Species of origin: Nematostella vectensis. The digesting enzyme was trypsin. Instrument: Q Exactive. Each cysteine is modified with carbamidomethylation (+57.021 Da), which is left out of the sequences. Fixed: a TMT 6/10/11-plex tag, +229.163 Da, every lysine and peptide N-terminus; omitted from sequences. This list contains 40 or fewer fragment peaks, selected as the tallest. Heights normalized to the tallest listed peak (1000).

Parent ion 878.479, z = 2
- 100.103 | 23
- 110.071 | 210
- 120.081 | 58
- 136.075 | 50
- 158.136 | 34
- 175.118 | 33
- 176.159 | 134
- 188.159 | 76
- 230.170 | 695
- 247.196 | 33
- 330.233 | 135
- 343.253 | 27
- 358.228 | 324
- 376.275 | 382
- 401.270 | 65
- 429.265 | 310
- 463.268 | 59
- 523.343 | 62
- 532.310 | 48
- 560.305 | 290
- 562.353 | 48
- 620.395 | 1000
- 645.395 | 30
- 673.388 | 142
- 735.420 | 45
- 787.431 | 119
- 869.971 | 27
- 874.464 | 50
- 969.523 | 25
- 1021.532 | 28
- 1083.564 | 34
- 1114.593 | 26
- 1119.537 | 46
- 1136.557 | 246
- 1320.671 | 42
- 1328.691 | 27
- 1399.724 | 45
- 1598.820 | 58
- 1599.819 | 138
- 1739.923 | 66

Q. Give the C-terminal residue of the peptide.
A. K = lysine.

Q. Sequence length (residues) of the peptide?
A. Peptide length = 11 residues.

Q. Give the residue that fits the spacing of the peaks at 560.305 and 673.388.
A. Between the peaks lies a gap of 113.083, matching leucine or isoleucine (L/I), for which the residue mass is 113.084.

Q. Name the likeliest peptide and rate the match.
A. QAMLNSFDPFK (confidence 99%)

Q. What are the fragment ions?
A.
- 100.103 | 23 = unassigned
- 110.071 | 210 = unassigned
- 120.081 | 58 = Imm-F
- 136.075 | 50 = unassigned
- 158.136 | 34 = unassigned
- 175.118 | 33 = unassigned
- 176.159 | 134 = unassigned
- 188.159 | 76 = unassigned
- 230.170 | 695 = whole tag
- 247.196 | 33 = unassigned
- 330.233 | 135 = a1
- 343.253 | 27 = unassigned
- 358.228 | 324 = b1
- 376.275 | 382 = y1
- 401.270 | 65 = a2
- 429.265 | 310 = b2
- 463.268 | 59 = unassigned
- 523.343 | 62 = y2
- 532.310 | 48 = a3
- 560.305 | 290 = b3
- 562.353 | 48 = unassigned
- 620.395 | 1000 = y3
- 645.395 | 30 = a4
- 673.388 | 142 = b4
- 735.420 | 45 = y4
- 787.431 | 119 = b5
- 869.971 | 27 = parent-NH3++
- 874.464 | 50 = b6
- 969.523 | 25 = y6
- 1021.532 | 28 = b7
- 1083.564 | 34 = y7
- 1114.593 | 26 = unassigned
- 1119.537 | 46 = b8-NH3
- 1136.557 | 246 = b8
- 1320.671 | 42 = unassigned
- 1328.691 | 27 = unassigned
- 1399.724 | 45 = unassigned
- 1598.820 | 58 = unassigned
- 1599.819 | 138 = unassigned
- 1739.923 | 66 = unassigned

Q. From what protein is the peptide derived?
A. GP-PDE domain-containing protein (NEMVEDRAFT_v1g239570, A7RNE3), residues 190 to 200.

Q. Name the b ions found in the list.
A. b1, b2, b3, b4, b5, b6, b7 and b8.